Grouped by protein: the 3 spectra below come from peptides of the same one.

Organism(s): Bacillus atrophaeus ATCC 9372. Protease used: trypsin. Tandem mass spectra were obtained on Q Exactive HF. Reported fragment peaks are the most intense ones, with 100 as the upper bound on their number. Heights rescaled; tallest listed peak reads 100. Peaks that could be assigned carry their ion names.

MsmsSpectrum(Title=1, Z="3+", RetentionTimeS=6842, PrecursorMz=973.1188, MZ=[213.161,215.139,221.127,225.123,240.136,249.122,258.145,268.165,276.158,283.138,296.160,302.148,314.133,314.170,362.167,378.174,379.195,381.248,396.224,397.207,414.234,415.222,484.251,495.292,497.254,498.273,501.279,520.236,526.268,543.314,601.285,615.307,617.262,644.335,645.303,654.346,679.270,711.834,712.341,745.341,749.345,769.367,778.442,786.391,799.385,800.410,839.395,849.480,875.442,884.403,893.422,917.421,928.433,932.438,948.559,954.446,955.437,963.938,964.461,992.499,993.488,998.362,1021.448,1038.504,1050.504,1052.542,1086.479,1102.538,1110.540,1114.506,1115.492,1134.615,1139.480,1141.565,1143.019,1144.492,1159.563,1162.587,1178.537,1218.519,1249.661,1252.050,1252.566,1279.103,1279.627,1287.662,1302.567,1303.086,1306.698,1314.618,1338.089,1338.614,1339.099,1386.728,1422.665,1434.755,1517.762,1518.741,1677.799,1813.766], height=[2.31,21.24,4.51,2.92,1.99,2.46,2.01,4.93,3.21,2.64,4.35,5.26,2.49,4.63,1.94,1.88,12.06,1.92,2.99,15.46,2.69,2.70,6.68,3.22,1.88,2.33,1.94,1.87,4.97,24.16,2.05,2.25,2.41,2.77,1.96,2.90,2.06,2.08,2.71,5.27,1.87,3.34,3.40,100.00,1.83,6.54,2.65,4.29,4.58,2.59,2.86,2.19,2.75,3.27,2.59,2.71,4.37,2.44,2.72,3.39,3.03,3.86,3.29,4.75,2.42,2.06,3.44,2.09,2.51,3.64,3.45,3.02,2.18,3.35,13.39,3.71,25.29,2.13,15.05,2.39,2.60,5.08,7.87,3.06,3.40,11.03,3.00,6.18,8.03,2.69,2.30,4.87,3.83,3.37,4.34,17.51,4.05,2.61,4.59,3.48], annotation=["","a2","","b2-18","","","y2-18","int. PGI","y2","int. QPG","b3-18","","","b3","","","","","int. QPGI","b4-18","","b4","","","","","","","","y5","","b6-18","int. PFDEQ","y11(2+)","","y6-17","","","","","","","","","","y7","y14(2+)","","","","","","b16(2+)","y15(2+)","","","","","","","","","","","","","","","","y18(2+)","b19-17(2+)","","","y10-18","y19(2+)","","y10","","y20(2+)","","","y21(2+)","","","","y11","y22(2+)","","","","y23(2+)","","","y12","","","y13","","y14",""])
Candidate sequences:
1. EIATFAGGC[Carbamidomethyl]FWC[Carbamidomethyl]MVKPFDEQPGIEK (prob. 99%)

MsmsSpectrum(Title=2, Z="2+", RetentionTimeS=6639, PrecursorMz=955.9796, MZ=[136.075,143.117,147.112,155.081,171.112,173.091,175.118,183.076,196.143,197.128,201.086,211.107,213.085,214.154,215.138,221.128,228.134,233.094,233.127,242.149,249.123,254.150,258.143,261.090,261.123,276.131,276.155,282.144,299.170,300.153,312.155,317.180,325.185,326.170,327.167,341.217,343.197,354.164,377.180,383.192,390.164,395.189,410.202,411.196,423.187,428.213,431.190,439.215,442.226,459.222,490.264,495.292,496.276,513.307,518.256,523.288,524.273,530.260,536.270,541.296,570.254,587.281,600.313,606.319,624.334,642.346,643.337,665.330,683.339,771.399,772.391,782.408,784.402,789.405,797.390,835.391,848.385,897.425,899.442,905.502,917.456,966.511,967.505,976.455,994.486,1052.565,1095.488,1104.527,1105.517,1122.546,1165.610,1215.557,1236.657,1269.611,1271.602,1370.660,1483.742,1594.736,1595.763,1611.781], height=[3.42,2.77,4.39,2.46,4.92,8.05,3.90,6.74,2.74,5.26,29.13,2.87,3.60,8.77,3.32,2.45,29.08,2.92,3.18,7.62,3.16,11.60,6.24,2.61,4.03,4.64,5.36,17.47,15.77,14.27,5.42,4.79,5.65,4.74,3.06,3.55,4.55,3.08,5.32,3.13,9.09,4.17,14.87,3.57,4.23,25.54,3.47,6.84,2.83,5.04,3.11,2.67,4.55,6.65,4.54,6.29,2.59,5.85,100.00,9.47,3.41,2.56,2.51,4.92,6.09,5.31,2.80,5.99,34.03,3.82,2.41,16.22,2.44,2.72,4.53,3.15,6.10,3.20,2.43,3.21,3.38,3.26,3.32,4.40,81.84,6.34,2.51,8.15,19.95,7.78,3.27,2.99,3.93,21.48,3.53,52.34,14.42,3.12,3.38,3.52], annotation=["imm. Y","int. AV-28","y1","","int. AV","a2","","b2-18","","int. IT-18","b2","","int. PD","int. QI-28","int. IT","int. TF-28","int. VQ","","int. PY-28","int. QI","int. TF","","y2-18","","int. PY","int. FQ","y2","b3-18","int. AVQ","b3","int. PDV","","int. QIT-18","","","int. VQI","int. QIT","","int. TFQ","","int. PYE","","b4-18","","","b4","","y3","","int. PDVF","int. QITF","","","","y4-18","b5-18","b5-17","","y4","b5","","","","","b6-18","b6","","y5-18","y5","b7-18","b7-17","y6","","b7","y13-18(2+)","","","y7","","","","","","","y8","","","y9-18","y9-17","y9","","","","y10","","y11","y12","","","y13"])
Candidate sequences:
1. EAVQITFQPDVFPYEK (prob. 99%)

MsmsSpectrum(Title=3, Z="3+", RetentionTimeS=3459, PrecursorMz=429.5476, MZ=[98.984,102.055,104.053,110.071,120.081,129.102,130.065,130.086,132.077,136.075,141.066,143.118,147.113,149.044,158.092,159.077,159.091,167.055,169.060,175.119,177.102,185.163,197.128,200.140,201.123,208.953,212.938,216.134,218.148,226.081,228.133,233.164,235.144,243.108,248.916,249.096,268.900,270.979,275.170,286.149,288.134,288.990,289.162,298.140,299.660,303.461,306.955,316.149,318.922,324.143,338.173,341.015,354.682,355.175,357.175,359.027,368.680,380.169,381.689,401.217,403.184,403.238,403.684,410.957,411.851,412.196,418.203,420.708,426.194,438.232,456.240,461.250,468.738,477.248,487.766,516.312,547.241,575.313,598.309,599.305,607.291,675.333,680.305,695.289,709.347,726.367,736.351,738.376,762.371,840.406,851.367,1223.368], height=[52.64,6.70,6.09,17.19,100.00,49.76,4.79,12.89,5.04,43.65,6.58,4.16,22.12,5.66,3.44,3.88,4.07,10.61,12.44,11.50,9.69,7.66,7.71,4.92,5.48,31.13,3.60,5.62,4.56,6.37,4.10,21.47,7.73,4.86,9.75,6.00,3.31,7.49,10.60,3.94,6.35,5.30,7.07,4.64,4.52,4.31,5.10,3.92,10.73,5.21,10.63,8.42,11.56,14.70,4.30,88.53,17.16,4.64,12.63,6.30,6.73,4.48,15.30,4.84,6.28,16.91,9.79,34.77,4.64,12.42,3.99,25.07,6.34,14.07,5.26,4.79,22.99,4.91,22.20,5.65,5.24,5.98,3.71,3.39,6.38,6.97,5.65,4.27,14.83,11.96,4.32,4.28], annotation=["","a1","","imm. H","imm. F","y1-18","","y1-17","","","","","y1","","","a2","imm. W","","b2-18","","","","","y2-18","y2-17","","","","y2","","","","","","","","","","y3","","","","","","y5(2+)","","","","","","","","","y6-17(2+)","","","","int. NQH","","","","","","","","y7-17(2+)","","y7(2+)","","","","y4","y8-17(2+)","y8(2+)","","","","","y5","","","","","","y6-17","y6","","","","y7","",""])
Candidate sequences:
1. EGFINQHWGAK (prob. 99%)

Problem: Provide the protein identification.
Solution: Peptide methionine sulfoxide reductase MsrA (msrA, A0ABM5LXQ4).

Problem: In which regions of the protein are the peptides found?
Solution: EIATFAGGCFWCMVKPFDEQPGIEK (6-30), EAVQITFQPDVFPYEK (57-72), EGFINQHWGAK (167-177).

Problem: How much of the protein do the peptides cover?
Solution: covered=52; length=177 residues; coverage=29%